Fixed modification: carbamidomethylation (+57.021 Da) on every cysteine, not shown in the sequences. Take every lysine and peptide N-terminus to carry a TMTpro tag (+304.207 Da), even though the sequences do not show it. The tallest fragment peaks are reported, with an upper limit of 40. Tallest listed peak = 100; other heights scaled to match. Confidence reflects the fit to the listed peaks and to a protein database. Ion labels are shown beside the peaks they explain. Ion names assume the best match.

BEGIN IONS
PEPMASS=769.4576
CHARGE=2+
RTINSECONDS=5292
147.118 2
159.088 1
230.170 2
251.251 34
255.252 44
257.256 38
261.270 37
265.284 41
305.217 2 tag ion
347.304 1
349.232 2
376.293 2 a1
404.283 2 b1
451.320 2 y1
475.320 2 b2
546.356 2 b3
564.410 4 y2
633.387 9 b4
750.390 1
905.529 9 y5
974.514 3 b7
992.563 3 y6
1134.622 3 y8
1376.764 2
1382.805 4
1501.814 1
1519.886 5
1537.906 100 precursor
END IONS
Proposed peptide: VAASPEDLK
Certainty: good, 90%
Modifications: only the fixed ones
Theoretical neutral mass: 1536.9009 Da
Error: -0.1 ppm
Intensity explained: 40%
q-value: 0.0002
Observed mass: 1536.901 Da

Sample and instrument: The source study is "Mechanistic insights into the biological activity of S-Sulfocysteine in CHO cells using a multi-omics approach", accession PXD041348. Material from Cricetulus griseus was analysed. Recorded for this sample: run type: fraction series; strain: CHO-K1 GS; material: cells; extract: tryptic peptides, high pH reversed-phase fraction; fraction: fraction 2. Digestion protease: trypsin. Acquired on timsTOF Pro.